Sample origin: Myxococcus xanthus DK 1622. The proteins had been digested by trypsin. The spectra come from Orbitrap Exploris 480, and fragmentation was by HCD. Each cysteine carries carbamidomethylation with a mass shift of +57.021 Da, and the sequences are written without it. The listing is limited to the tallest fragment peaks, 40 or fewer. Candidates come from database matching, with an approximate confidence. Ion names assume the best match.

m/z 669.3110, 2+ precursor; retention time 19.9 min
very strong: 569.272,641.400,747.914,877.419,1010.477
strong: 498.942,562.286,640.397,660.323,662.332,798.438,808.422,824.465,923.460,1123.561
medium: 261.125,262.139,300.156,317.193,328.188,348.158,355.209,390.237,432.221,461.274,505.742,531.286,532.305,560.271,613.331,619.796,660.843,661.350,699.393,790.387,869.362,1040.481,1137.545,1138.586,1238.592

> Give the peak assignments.
317.193,y3
432.221,y4
531.286,y5
662.332,y6
790.387,y7
877.419,y8
1040.481,y9
1137.545,y10
569.272,y10(2+)
560.271,y10-H2O(2+)
348.158,internal PYS

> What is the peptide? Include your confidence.
EAPYSQMVDAAR (high, 99%)
Probably co-isolated: VDLSDFEAAKDK [z=2] - y2 262.139, b3 328.188, y3 390.237, y4 461.274, y5 532.305, y6 661.350, y7 808.422, y9 1010.477, y10 1123.561, y11 1238.592